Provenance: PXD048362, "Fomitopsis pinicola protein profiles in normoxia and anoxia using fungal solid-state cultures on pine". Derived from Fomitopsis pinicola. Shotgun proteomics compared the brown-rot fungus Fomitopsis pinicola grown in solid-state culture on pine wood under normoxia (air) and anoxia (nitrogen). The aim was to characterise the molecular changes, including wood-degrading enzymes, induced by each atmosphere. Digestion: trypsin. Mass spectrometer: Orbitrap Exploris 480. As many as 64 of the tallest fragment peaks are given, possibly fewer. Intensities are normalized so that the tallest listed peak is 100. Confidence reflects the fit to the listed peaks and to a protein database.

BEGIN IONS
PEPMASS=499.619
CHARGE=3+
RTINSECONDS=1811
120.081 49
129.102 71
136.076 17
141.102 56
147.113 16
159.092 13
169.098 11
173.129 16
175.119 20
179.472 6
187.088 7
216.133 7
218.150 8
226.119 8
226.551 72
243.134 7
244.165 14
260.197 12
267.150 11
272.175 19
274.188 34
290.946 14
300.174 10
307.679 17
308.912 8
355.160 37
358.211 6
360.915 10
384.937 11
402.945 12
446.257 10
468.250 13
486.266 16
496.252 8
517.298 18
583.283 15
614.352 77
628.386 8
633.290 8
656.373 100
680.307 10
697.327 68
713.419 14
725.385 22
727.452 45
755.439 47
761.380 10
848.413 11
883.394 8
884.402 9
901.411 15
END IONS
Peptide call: VRTELGVQPAGEIK (confident)
Molecular formula: C65H113N19O21
Intensity explained: 46%
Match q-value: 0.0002
From protein: NmrA-like domain-containing protein (FOMPIDRAFT_1025493, S8DYP4)
Location: 240-253
Precursor neutral mass: 1495.835 Da
Order not fixed by the main ion series: V1-E4, G11-E12
Peak identities: 120.081 (b2-NH3++); 129.102 (y1-H2O+); 147.113 (y1+); 226.119 (int(PAG)); 260.197 (y2+); 300.174 (b5++); 307.679 (y6++); 355.160 (int(PAGE)); 446.257 (y4+); 468.250 (b4-H2O+); 486.266 (b4+); 517.298 (y5+); 614.352 (y6+); 656.373 (b6+); 725.385 (y7-NH3+); 755.439 (b7+)